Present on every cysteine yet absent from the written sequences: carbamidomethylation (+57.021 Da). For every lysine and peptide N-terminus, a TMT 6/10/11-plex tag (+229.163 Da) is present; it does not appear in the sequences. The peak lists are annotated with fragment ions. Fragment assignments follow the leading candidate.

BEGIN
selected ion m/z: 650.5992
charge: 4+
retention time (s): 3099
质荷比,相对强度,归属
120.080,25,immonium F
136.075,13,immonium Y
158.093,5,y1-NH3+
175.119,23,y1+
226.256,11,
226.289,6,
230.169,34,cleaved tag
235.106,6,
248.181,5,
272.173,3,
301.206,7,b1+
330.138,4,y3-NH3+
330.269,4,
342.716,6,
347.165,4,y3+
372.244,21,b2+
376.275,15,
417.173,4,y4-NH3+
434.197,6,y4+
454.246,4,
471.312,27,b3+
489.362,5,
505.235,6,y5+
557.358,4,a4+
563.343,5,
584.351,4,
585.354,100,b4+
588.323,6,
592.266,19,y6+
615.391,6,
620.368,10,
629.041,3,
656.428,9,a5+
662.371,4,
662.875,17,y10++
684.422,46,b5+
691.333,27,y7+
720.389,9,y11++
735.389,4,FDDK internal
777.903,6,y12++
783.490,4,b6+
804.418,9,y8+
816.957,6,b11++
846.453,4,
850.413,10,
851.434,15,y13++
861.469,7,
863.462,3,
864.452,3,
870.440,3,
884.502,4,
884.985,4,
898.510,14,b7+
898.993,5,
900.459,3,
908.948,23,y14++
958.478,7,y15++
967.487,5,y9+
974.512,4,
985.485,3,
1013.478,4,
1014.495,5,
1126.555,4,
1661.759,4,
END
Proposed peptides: {"AAVNVVDFDDKYIVSASGDR": 0.99}
Mods: only the fixed ones; Monoisotopic mass: 2598.3695 Da; Bond coverage: 18 of 19; Precursor neutral mass: 2598.368 Da; Residues whose order the peaks leave open: G18-D19

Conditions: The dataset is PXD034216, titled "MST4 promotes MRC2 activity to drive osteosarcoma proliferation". Biological source: Homo sapiens. Sample details: strain: SaOS-2; material: osteosarcoma cells; tmt mix: MST4 overexpression and empty vector control, three replicates each. The protein sample was treated with trypsin for digestion. Instrument: Orbitrap Fusion (fragmentation by HCD).